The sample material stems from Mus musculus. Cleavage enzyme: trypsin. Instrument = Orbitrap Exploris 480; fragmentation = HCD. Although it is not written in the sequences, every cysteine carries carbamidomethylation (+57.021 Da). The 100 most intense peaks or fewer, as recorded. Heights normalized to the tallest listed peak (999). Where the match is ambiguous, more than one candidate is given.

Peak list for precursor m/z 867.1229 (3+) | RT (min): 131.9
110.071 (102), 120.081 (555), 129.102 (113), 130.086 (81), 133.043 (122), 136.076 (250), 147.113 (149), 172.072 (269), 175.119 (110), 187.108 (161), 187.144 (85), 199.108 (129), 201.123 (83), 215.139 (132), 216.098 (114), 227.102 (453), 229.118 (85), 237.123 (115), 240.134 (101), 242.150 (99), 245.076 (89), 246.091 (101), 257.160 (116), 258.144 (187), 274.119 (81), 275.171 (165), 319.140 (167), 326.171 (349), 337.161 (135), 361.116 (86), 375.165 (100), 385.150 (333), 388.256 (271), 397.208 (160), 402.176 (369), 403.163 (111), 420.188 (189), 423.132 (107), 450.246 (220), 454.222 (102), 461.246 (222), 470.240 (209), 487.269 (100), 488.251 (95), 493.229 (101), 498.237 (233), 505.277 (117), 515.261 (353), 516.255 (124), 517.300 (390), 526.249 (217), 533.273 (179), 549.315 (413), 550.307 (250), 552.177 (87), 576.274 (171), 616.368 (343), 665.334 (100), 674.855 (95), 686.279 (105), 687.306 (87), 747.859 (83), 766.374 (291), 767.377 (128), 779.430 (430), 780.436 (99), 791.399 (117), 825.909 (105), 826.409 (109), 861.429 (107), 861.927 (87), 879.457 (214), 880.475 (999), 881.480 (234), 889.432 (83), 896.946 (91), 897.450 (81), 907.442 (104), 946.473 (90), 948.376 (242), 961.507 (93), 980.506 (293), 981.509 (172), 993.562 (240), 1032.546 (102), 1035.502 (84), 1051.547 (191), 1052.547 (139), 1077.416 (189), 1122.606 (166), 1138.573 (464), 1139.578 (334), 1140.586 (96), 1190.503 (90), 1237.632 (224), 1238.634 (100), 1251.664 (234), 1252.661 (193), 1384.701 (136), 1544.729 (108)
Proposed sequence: AQHIVPCTISQLLSATLTDEVFR
Probability: 99%
Explained intensity: 31%; Bonds covered: 13 of 22; From protein: Replication protein A 32 kDa subunit (Rpa2, Q62193); Location: 43-65; Organism: Mus musculus; Residues whose order the peaks leave open: A1-H3, P6-T8, I9-L12, E20-F22
Assignments: 175.119 -> y1, 550.307 -> y4, 665.334 -> y5, 766.374 -> y6, 879.457 -> y7, 980.506 -> y8, 1051.547 -> y9, 1138.573 -> y10, 1251.664 -> y11, 337.161 -> b3, 450.246 -> b4, 549.315 -> b5, 907.442 -> b8, 454.222 -> b8²⁺, 674.855 -> b12²⁺, 533.273 -> y4-NH3, 889.432 -> b8-H2O, 470.240 -> internal IVPC, 110.071 -> imm(H), 120.081 -> imm(F), 133.043 -> imm(C(cam)), 767.377 -> y6 M+1, 981.509 -> y8 M+1, 1052.547 -> y9 M+1, 1139.578 -> y10 M+1, 1140.586 -> y10 M+2, 1252.661 -> y11 M+1
Further peaks fit a co-eluting peptide: GNFTLPEVAECFDEITYVELQK [z=3] - 147.113 -> y1, 172.072 -> b2, 275.171 -> y2, 319.140 -> b3, 388.256 -> y3, 420.188 -> b4, 517.300 -> y4, 616.368 -> y5, 779.430 -> y6, 880.475 -> y7, 993.562 -> y8, 1122.606 -> y9, 1237.632 -> y10, 1384.701 -> y11, 1544.729 -> y12